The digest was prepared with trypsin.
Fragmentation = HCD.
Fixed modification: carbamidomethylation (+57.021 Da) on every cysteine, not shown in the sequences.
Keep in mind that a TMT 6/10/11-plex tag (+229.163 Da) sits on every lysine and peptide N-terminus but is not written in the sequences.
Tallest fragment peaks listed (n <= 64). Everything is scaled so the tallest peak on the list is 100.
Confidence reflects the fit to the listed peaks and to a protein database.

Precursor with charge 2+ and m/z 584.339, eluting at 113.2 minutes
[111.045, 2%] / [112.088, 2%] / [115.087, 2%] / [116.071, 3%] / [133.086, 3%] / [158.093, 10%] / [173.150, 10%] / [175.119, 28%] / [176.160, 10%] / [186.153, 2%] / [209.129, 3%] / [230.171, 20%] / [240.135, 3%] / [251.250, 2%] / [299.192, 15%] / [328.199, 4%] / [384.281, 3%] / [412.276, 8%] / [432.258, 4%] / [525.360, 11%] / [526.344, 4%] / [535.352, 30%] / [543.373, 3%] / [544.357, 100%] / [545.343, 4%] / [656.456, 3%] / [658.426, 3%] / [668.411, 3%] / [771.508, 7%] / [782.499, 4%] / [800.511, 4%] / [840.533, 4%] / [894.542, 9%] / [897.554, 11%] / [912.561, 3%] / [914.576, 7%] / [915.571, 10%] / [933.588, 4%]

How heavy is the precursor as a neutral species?
Computed: 1166.663 Da. Method: (m/z − 1.00728) × 2.

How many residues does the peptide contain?
Length: 8 residues.

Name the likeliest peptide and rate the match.
S[Phospho]LLLSGLR (prob. 0.99)

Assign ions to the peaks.
535.352 precursor-H3PO4++, 175.119 y1, 230.171 intact tag, 525.360 b3-H3PO4, 158.093 y1-NH3, 412.276 b2-H3PO4, 771.508 y7, 328.199 y3-NH3, 782.499 b6-H3PO4, 432.258 y4, 545.343 y5, 658.426 y6, 112.088 R-NH3 immonium